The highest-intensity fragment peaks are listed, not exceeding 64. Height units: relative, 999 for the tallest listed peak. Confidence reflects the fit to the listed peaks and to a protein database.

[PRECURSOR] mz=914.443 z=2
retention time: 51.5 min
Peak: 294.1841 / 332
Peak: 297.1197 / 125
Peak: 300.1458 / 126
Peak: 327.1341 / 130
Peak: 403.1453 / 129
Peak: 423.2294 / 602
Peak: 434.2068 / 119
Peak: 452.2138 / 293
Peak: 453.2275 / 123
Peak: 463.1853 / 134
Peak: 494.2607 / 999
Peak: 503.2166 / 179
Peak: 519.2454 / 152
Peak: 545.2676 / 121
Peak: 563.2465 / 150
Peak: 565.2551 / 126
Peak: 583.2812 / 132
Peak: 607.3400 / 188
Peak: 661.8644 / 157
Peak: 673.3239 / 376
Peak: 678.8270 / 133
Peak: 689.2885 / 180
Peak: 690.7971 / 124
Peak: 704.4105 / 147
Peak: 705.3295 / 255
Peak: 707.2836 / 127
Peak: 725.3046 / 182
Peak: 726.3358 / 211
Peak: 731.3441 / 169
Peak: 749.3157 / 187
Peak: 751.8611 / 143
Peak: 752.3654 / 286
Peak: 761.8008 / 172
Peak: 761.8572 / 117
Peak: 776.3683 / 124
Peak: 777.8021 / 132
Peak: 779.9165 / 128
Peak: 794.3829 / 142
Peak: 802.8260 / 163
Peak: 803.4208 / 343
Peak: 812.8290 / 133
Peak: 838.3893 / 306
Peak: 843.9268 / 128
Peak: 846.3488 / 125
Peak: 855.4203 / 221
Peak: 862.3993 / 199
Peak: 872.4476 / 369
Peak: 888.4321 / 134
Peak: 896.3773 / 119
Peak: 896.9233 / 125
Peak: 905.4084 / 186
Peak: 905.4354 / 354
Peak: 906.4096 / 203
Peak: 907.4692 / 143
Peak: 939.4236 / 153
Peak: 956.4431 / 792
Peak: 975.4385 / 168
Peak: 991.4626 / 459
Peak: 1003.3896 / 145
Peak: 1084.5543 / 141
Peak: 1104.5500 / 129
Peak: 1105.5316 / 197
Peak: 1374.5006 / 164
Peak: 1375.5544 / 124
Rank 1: QLTSQDAKPTC(+47.98)LAEFK
Confidence: outside chance, 35%
Precursor neutral mass: 1826.871 Da
Fragment assignments:
mz,ion
294.1841,y(2)
423.2294,y(3)
463.1853,internal PTC(+47.98)L
494.2607,y(4)
607.3400,y(5)
673.3239,b(6)
726.3358,b(7)-18
855.4203,b(8)-17
872.4476,b(8)
905.4354,precursor-18^2+
939.4236,y(8)-17
956.4431,y(8)
1084.5543,y(9)

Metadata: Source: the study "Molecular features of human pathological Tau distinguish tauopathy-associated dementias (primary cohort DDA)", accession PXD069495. Origin (species): Homo sapiens. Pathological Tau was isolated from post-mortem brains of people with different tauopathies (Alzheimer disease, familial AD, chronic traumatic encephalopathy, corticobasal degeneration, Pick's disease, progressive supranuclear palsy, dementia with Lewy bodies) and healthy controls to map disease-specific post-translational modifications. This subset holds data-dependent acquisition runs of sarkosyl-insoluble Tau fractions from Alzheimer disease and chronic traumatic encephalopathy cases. Recorded for this sample: material: cerebral cortex; clinical group: chronic traumatic encephalopathy; extract: sarkosyl-insoluble fraction. Digest: trypsin. Measured on timsTOF Pro.